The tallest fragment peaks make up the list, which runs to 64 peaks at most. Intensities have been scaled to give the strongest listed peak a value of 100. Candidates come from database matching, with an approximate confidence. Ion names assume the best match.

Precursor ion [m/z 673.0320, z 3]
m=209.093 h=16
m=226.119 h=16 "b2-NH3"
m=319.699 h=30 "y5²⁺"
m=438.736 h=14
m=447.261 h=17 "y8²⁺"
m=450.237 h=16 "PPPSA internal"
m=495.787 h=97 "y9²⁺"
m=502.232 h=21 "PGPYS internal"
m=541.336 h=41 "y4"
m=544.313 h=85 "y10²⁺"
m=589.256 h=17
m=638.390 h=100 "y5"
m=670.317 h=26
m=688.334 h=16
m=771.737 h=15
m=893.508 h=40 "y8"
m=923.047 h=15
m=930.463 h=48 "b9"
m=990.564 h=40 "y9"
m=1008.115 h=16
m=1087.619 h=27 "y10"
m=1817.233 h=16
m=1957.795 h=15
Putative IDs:
* NKPGPYSSVPPPSAPPPK[Lactyl]K (25%)
* NKPGPYSSVPPPSAPPPKK[Lactyl] (15%)
The doubt is over which residue is modified.
Measured neutral mass: 2016.074 Da

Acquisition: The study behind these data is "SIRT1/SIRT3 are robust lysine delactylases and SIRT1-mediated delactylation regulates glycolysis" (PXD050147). The sample comes from Homo sapiens. Conditions of this sample: strain: HepG2; material: cells; health: hepatoblastoma; genotype: SIRT1 knockout; extract: lysine lactylation peptide enrichment (pan anti-Kla). Digestion enzyme: trypsin. Instrument and fragmentation method: Q Exactive HF, HCD.